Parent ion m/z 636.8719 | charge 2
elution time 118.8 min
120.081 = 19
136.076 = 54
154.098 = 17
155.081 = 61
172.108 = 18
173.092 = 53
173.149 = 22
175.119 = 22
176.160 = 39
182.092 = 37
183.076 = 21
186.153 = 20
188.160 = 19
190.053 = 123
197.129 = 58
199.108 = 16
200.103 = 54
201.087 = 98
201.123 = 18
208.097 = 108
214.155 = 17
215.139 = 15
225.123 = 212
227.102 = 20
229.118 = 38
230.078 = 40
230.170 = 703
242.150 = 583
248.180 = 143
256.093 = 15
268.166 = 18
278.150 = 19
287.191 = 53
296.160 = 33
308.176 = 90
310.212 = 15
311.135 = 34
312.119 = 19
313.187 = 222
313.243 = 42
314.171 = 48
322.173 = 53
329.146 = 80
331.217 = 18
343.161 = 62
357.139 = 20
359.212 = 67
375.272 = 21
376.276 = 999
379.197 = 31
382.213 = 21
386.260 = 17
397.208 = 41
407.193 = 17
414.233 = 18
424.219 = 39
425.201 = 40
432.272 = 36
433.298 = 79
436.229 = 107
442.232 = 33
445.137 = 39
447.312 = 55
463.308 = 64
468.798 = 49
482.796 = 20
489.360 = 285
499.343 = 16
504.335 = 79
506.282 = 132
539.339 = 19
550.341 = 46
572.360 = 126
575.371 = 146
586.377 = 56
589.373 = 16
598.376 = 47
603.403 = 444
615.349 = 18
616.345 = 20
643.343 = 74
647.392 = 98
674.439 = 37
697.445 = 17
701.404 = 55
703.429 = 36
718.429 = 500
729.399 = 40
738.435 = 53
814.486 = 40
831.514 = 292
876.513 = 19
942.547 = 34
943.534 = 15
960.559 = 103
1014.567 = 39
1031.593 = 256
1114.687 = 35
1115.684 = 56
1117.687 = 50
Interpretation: LQAEIDNIK(tmt) (very strong, 99%)
Calculated mass: 1271.7288 Da
Error: +0.3 ppm
Intensity explained: 65%
Bond coverage: 7 of 8
Protein: Keratin, type II cytoskeletal 7 (KRT7, P08729)
Location: 318-326
Species: Homo sapiens
Precursor neutral mass: 1271.729 Da
Explained peaks: [(172.108, "int. QA-CO"), (173.092, "int. AE-CO"), (183.076, "int. AE-H2O"), (200.103, "int. QA"), (201.087, "int. AE"), (201.123, "int. ID-CO"), (214.155, "a2"), (225.123, "b2-NH3"), (229.118, "int. ID"), (230.078, "int. DN"), (230.170, "intact tag"), (242.150, "b2"), (296.160, "b3-NH3"), (311.135, "int. QAE-H2O"), (313.187, "b3"), (314.171, "int. AEI"), (329.146, "int. QAE"), (343.161, "int. IDN"), (376.276, "y1"), (414.233, "a4"), (424.219, "b4-H2O"), (425.201, "b4-NH3"), (442.232, "b4"), (489.360, "y2"), (586.377, "y3-NH3"), (603.403, "y3"), (701.404, "y4-NH3"), (718.429, "y4"), (814.486, "y5-NH3"), (831.514, "y5"), (942.547, "y6-H2O"), (943.534, "y6-NH3"), (960.559, "y6"), (1014.567, "y7-NH3"), (1031.593, "y7")]

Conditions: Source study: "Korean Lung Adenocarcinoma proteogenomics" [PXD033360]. Sample source (organism): Homo sapiens. Sample details: material: lung tissue; clinical group: never-smoker lung adenocarcinoma without EGFR or ALK alteration; extract: tryptic peptides, high-pH reversed-phase fraction, global proteome; fraction: 19. The digest was prepared with trypsin. Fragmentation by HCD; spectra measured on Q Exactive.